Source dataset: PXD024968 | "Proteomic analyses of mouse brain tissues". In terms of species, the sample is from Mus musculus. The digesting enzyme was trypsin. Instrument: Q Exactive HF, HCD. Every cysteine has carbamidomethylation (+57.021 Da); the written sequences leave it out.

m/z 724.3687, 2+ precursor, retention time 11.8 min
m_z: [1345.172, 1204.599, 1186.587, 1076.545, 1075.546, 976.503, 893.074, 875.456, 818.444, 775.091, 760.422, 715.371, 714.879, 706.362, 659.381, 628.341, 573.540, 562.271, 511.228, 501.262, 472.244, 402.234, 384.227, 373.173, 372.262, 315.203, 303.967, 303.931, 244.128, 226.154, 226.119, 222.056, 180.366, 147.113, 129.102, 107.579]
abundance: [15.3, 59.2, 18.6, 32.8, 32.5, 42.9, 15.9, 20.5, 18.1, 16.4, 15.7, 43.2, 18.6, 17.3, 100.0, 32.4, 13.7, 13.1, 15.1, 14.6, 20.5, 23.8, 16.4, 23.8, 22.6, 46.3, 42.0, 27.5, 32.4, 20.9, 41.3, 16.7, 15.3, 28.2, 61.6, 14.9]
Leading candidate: DKEVTDDVSSPKK (confidence 99%)
PTMs: none; Theoretical neutral mass: 1446.7202 Da; Intensity explained: 49%; Bond coverage: 7 of 12; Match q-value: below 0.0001; Protein's organism: Mus musculus; Order not shown by the fragments: D1-K2, D7-S10, P11-K12
Ion assignments: 147.11 = y1, 372.26 = y3, 760.42 = y7, 875.46 = y8, 976.50 = y9, 1075.55 = y10, 1204.60 = y11, 244.13 = b2, 373.17 = b3, 472.24 = b4, 129.10 = y1-H2O, 1186.59 = y11-H2O, 226.12 = b2-H2O, 715.37 = precursor-H2O++, 1076.55 = y10 13C